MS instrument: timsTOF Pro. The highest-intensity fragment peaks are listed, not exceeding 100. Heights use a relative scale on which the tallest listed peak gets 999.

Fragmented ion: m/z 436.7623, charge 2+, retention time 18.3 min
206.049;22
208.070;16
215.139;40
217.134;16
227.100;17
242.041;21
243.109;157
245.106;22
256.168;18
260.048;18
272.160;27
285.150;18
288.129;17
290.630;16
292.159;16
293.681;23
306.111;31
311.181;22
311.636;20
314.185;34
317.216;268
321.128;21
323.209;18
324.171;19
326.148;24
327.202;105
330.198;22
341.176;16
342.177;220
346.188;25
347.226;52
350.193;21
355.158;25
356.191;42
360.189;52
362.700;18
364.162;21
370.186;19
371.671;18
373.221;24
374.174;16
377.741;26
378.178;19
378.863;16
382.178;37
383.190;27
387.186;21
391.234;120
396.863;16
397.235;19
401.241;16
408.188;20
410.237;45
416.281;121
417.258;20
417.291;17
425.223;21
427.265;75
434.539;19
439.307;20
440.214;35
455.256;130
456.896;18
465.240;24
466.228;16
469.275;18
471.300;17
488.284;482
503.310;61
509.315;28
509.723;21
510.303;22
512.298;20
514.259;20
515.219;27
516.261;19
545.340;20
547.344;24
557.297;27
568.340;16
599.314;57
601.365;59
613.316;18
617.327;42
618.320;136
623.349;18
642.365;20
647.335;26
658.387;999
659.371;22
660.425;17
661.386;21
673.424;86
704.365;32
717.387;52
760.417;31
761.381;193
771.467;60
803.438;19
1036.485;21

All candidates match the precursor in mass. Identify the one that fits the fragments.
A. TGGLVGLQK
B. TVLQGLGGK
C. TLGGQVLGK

C

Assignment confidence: high
Ions assigned: y7 = 658.39 | y3 = 317.22 | internal GGQV = 342.18 | internal GGQ = 243.11 | y4 = 416.28 | y8 = 771.47 | y6 = 601.37 | internal LGGQ = 356.19 | b2 = 215.14 | b5-NH3 = 440.21 | b3 = 272.16